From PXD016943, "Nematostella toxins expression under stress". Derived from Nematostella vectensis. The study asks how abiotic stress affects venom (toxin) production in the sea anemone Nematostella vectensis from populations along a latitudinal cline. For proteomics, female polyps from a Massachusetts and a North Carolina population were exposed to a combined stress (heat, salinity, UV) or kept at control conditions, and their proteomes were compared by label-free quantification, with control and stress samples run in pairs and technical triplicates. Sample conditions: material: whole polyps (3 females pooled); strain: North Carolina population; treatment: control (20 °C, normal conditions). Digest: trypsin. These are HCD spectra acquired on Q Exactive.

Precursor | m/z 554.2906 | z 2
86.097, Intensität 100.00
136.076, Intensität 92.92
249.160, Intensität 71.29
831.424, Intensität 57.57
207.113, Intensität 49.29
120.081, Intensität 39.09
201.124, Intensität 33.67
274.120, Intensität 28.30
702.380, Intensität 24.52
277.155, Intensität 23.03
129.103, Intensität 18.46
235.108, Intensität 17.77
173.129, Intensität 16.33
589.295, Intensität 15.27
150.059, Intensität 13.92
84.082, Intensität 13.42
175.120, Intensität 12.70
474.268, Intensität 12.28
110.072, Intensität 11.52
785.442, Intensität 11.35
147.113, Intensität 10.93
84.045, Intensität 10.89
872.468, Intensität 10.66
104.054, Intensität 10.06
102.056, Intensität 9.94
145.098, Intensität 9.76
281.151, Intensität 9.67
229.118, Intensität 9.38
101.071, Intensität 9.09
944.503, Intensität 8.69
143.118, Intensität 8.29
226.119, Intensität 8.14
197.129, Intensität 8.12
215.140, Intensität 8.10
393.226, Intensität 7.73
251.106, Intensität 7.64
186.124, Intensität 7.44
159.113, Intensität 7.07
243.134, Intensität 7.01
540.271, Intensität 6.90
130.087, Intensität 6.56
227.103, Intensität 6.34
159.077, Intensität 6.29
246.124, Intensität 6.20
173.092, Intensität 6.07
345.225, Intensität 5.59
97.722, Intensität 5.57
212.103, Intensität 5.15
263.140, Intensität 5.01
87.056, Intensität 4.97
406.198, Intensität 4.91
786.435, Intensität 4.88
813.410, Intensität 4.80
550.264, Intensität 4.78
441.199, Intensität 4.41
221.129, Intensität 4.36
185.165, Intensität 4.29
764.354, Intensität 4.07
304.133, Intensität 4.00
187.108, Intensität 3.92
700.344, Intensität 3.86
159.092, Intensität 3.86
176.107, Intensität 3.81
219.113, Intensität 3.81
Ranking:
* YLELDEVAR	99%
Elemental formula: C49H78N12O17
Calculated monoisotopic mass: 1106.5608 Da
Precursor mass error: +5.3 ppm
Bond coverage: 7 of 8
Source protein: Eukaryotic translation initiation factor 3 subunit A (v1g190699, A7SK48)
Neutral mass: 1106.567 Da
Residues whose order the peaks leave open: V7-A8
Ions assigned:
| m/z | ion |
|---|---|
| 175.120 | y1 |
| 345.225 | y3 |
| 474.268 | y4 |
| 589.295 | y5 |
| 702.380 | y6 |
| 831.424 | y7 |
| 944.503 | y8 |
| 277.155 | b2 |
| 406.198 | b3 |
| 813.410 | y7-H2O |
| 249.160 | a2 |
| 201.124 | LD-CO internal |
| 215.140 | LE-CO internal |
| 229.118 | LD internal |
| 243.134 | LE internal |
| 84.045 | imm. E-H2O |
| 86.097 | imm. L/I |
| 102.056 | imm. E |
| 136.076 | imm. Y |